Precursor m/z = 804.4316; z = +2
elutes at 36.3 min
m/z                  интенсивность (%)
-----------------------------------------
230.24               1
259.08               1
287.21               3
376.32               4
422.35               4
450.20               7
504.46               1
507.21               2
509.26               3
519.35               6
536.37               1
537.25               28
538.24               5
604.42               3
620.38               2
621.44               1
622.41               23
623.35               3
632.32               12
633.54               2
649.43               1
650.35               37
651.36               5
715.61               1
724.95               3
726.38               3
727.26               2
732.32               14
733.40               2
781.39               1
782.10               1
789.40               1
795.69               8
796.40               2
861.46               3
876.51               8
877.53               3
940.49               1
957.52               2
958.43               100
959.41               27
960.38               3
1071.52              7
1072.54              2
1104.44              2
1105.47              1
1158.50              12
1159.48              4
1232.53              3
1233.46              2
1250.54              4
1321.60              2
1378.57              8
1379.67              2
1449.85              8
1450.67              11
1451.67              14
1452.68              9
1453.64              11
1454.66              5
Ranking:
* [+229.1629]-GYSIPEC[+125.0477]QK[+229.1629] - very high, 99%
PTMs: a TMT 6/10/11-plex tag on the N-terminus, N-ethylmaleimide on C7 and a TMT 6/10/11-plex tag on K9
Precursor mass error: +3.5 ppm
Matched intensity: 73%
Cleavages seen: 8 of 8
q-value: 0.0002
Matched peaks:
m/z 958.43: y5
m/z 650.35: b4
m/z 537.25: b3
m/z 959.41: y5 M+1
m/z 622.41: a4
m/z 732.32: y3
m/z 1158.50: y7
m/z 632.32: b4-H2O
m/z 876.51: b6
m/z 1071.52: y6
m/z 450.20: b2
m/z 519.35: b3-H2O
m/z 538.24: b3 M+1
m/z 651.36: b4 M+1
m/z 376.32: y1
m/z 1159.48: y7 M+1
m/z 509.26: a3
m/z 877.53: b6 M+1
m/z 287.21: b1
m/z 1232.53: b8
m/z 861.46: y4
m/z 1233.46: b8 M+1
m/z 1072.54: y6 M+1
m/z 1321.60: y8
m/z 1104.44: b7
m/z 733.40: y3 M+1
m/z 1105.47: b7 M+1

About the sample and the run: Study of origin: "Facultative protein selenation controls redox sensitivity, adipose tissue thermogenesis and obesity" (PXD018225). Material from Mus musculus was analysed. The digestion used trypsin. Instrument used: LTQ Orbitrap Velos. Fragmentation used: CID. Fragment masses are of low resolution, good to about 0.5 m/z.